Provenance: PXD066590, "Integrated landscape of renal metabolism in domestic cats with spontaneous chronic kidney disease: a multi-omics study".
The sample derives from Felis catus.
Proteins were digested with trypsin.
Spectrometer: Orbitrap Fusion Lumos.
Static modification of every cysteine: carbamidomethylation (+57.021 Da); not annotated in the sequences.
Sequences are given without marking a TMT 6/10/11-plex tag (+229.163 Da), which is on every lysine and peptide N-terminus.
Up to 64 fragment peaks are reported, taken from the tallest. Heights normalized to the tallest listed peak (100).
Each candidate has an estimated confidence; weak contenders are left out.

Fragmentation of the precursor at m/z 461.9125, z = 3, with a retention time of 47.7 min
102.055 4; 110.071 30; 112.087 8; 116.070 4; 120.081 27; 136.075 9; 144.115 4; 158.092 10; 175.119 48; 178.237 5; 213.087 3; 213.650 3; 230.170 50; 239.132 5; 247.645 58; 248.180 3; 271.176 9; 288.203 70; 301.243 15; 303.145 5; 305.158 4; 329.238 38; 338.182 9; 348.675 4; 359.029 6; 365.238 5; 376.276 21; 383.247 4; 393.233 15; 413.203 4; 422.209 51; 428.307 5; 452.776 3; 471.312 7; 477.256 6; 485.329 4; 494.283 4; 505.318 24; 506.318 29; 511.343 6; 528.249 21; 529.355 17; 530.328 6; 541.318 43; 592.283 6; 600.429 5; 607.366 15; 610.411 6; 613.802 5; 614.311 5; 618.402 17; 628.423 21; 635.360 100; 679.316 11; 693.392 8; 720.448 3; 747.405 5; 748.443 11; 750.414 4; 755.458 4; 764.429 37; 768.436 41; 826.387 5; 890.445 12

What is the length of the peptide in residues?
9 residues long.

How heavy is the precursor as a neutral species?
Result 1382.716 Da; calc: (m/z − 1.00728) × 3.

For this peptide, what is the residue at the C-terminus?
R = arginine.

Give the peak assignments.
175.119 -> y1, 494.283 -> y3, 247.645 -> y3²⁺, 305.158 -> y4²⁺, 348.675 -> y5²⁺, 422.209 -> y6²⁺, 528.249 -> y8²⁺, 329.238 -> b1, 541.318 -> b3, 890.445 -> b6, 158.092 -> y1-NH3, 477.256 -> y3-NH3, 239.132 -> y3-NH3²⁺, 592.283 -> y4-NH3, 679.316 -> y5-NH3, 826.387 -> y6-NH3, 413.203 -> y6-H2O²⁺, 301.243 -> a1, 112.087 -> immonium R-NH3, 120.081 -> immonium F, 136.075 -> immonium Y, 230.170 -> cleaved tag

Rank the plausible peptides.
VPDFSDYRR, 99%
Probable second peptide in the scan: VVTVHLEK/3 at m/z 461.63, with 376.276 -> y1, 428.307 -> b2, 505.318 -> y2, 529.355 -> b3, 618.402 -> y3, 628.423 -> b4, 755.458 -> y4